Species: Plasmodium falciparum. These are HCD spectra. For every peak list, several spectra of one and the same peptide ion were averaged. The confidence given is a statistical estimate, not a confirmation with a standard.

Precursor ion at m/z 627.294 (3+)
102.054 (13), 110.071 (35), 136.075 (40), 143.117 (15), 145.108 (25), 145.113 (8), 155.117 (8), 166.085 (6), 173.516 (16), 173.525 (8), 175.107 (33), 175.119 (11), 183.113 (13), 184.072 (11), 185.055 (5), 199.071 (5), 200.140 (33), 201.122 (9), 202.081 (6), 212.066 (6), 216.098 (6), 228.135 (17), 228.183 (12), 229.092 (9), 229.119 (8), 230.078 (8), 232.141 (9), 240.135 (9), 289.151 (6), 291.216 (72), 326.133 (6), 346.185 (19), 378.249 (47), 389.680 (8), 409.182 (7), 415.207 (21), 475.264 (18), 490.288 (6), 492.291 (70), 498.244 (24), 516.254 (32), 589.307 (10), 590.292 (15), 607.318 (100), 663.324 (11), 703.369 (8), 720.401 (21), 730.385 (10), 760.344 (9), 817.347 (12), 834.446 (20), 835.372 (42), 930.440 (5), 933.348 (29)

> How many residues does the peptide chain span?
It has 14 residues.

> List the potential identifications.
- (+144.10)-SNS(+79.97)TFDGLNIDNSK(+144.10): fairly high
- (+144.10)-SNST(+79.97)FDGLNIDNSK(+144.10): very low
Too few site-determining ions to place the modification firmly.

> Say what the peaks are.
607.318,y4
291.216,y1
492.291,y3
378.249,y2
835.372,b7-H3PO4
200.140,int. LN-CO
516.254,b4-H3PO4
933.348,b7
145.108,whole tag
415.207,b3-H3PO4
720.401,y5
834.446,y6
346.185,b2
475.264,y3-NH3
228.135,int. LN
590.292,y4-NH3
184.072,int. NS-H2O
663.324,b5-H3PO4
589.307,y4-H2O
201.122,int. ID-CO
232.141,b1
229.119,int. ID
230.078,int. DN
202.081,int. NS

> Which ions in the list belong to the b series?
b1, b2 and b7.